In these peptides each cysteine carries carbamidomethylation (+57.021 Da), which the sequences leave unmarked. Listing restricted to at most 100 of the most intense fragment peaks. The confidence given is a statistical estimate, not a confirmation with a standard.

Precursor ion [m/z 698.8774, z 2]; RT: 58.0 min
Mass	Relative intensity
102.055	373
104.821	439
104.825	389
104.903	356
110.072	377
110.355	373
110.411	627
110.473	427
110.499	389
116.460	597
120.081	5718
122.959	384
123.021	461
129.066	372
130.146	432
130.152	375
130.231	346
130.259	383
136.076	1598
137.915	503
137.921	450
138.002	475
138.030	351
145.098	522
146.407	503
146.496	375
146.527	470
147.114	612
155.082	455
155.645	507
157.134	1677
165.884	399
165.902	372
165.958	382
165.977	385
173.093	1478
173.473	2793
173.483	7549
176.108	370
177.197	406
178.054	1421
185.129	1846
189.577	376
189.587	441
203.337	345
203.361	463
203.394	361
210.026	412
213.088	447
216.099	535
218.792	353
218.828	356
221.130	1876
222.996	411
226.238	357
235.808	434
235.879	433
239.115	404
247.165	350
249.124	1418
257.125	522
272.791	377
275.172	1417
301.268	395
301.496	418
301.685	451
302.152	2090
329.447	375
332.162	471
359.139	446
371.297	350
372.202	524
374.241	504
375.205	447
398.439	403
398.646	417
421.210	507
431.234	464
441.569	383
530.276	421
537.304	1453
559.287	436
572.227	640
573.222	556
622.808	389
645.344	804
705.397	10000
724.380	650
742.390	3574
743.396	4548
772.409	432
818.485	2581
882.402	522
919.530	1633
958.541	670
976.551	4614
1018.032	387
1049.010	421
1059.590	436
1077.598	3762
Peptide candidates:
1. ATFTGTLPAYVGAK	high, 99%
Modified residues: none | Elemental formula: C65H101N15O19 | Calculated mass: 1395.7398 Da | Error: +0.3 ppm | Bonds covered: 10 of 13 | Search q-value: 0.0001 | Observed mass: 1395.740 Da
Assignments:
120.08 → immonium F
129.07 → internal GA
136.08 → immonium Y
145.10 → a2
147.11 → y1
155.08 → b2-H2O
173.09 → b2
221.13 → internal TF-CO
249.12 → internal TF
275.17 → y3
302.15 → b3-H2O
332.16 → internal PAY
374.24 → y4
421.21 → b4
431.23 → internal PAYV
537.30 → y5
559.29 → internal PAYVGA
705.40 → y7
818.49 → y8
919.53 → y9
958.54 → y10-H2O
976.55 → y10
1059.59 → y11-H2O
1077.60 → y11

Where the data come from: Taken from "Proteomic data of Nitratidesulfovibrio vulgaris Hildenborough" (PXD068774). The sample was taken from Nitratidesulfovibrio vulgaris str. Hildenborough. Experimental condition: strain: Hildenborough DSM 644; material: whole cell pellet; treatment: no sulfamethoxazole; dose: 0 µM; medium: hydrogen, acetate, sulfate; time: day 31, late stationary phase; extract: tryptic digest of crude extract. The peptides result from digestion with trypsin. MS/MS on Orbitrap Fusion, fragmentation by HCD.